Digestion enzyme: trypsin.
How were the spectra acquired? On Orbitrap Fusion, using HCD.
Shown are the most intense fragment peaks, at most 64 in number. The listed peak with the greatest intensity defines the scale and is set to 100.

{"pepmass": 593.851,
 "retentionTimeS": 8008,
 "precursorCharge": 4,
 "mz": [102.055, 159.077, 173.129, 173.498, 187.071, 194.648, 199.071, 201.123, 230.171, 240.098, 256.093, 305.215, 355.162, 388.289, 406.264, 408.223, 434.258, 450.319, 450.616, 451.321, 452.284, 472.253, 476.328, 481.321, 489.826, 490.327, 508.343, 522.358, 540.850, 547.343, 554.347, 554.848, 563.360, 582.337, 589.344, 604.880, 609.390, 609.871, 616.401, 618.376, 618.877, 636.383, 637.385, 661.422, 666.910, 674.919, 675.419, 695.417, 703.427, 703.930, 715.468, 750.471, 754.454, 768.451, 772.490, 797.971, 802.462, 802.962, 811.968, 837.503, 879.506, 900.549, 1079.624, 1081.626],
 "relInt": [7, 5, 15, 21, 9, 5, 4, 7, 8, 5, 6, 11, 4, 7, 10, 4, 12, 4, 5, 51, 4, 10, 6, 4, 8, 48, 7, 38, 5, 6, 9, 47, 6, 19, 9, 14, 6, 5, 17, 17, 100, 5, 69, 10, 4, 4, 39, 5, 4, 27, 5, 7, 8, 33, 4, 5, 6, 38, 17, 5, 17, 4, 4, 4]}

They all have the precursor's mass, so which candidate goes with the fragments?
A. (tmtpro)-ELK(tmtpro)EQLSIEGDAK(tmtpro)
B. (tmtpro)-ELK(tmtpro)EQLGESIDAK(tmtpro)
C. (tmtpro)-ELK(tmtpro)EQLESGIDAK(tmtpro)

B, (tmtpro)-ELK(tmtpro)EQLGESIDAK(tmtpro).

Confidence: 99%
Peak identities:
- 102.06: imm(E)
- 159.08: int GE-28
- 173.13: int SI-28
- 187.07: int GE
- 201.12: int SI
- 305.22: whole tag
- 406.26: a1
- 434.26: b1
- 451.32: y1
- 481.32: b3-18(2+)
- 490.33: b3(2+)
- 522.36: y2
- 547.34: b2
- 554.85: b4(2+)
- 609.87: b5-18(2+)
- 618.88: b5(2+)
- 637.39: y3
- 666.91: b6-17(2+)
- 675.42: b6(2+)
- 695.42: b7-17(2+)
- 703.93: b7(2+)
- 750.47: y4
- 768.45: b8(2+)
- 802.96: b9-18(2+)
- 811.97: b9(2+)
- 837.50: y5